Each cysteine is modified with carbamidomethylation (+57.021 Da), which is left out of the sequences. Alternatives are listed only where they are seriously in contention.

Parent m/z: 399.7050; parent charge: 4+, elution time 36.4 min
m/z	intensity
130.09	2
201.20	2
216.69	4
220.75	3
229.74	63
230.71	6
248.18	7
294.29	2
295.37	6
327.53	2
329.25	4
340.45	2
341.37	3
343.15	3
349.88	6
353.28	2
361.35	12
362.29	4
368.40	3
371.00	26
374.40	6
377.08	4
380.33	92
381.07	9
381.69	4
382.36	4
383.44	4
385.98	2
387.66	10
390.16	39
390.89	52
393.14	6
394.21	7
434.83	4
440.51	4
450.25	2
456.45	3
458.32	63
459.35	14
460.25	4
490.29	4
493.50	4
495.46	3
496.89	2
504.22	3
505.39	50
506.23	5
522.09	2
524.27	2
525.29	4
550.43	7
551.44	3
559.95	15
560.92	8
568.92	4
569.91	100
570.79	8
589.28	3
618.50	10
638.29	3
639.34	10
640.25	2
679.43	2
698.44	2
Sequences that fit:
#1 KEAMEKEYEPLTK - high, 99%
Calculated mass: 1594.7913 Da
Mass error: -0.2 ppm
Intensity explained: 58%
Bond coverage: 6 of 12
Neutral mass: 1594.791 Da
Annotated peaks:
m/z 248.18: y2+
m/z 361.35: y3+
m/z 458.32: y4+
m/z 229.74: y4++
m/z 329.25: b3+
m/z 589.28: b5+
m/z 505.39: b8++
m/z 569.91: b9++
m/z 380.33: b9+++
m/z 618.50: b10++
m/z 559.95: y9-H2O++
m/z 362.29: y3+ isotope
m/z 459.35: y4+ isotope

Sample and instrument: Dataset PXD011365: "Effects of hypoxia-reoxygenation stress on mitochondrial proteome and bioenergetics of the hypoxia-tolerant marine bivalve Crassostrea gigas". Biological source: Magallana gigas. Recorded for this sample: material: gill mitochondria; extract: phosphoprotein-enriched mitochondrial proteins. The digesting enzyme was trypsin. Fragmentation by CID. Fragment m/z values are accurate only to about 0.5.